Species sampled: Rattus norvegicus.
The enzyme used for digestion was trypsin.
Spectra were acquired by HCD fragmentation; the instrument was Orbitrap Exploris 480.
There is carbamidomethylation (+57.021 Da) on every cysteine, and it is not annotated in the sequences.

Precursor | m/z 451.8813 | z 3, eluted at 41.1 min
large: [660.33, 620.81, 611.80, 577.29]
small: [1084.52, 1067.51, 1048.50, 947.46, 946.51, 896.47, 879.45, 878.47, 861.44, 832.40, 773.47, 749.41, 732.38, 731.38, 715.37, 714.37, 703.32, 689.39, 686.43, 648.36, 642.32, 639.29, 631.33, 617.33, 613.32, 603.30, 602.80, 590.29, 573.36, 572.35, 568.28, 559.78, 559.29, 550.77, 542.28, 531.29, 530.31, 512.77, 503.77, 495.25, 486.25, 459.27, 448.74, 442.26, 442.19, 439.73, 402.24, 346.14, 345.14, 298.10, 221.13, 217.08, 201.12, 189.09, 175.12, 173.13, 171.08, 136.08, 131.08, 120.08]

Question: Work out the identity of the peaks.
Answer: 120.08 = Imm-F; 131.08 = a2; 175.12 = y1; 402.24 = y3; 531.29 = y4; 642.32 = y5-H2O; 660.33 = y5; 731.38 = y6; 832.40 = y7; 947.46 = y8; 1048.50 = y9

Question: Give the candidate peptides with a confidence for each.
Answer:
1. SAFTDTAEENIR, 0.99

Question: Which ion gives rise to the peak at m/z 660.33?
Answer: m/z 660.33 is assigned as y5, that is, the last 5 residues (EENIR), charge 1+.